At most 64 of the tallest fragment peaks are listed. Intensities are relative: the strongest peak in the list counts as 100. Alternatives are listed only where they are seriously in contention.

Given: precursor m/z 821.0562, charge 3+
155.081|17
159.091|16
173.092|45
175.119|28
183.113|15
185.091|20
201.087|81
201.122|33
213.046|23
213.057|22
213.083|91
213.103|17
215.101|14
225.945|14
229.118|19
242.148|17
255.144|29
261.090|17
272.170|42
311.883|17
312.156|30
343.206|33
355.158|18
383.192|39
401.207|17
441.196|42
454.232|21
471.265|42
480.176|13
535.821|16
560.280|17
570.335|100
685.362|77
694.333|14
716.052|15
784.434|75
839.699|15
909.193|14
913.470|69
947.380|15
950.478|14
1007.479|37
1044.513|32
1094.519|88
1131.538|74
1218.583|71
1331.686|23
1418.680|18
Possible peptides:
1) AEVTAPDVEMSLSSMEVDVQAPR, probability 99%
Modified residues: none; Theoretical neutral mass: 2460.1512 Da; Share of listed intensity explained: 67%; Bond coverage: 15 of 22; Taxon: Homo sapiens; Precursor neutral mass: 2460.147 Da; Residues the ladder does not order: A1-E2, V3-T4, A5-M10
Interpreted peaks:
155.081|17 "unassigned"
159.091|16 "unassigned"
173.092|45 "a2"
175.119|28 "y1"
183.113|15 "int. VT-H2O"
185.091|20 "unassigned"
201.087|81 "b2"
201.122|33 "int. VT"
213.046|23 "unassigned"
213.057|22 "unassigned"
213.083|91 "unassigned"
213.103|17 "unassigned"
215.101|14 "int. DV"
225.945|14 "unassigned"
229.118|19 "int. EV"
242.148|17 "unassigned"
255.144|29 "y2-NH3"
261.090|17 "int. EM"
272.170|42 "y2"
311.883|17 "unassigned"
312.156|30 "int. PDV"
343.206|33 "y3"
355.158|18 "unassigned"
383.192|39 "b4-H2O"
401.207|17 "b4"
441.196|42 "int. PDVE"
454.232|21 "b5-H2O"
471.265|42 "y4"
480.176|13 "unassigned"
535.821|16 "unassigned"
560.280|17 "unassigned"
570.335|100 "y5"
685.362|77 "y6"
694.333|14 "unassigned"
716.052|15 "unassigned"
784.434|75 "y7"
839.699|15 "unassigned"
909.193|14 "unassigned"
913.470|69 "y8"
947.380|15 "unassigned"
950.478|14 "unassigned"
1007.479|37 "unassigned"
1044.513|32 "y9"
1094.519|88 "unassigned"
1131.538|74 "y10"
1218.583|71 "y11"
1331.686|23 "y12"
1418.680|18 "y13"

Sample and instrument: Material from Homo sapiens was analysed. The sample: material: cells; extract: streptavidin pull-down of biotinylated proteins. Peptides were produced with trypsin as the protease. Measured on Q Exactive HF. Charge deconvolution was applied to those fragments whose charge was readable.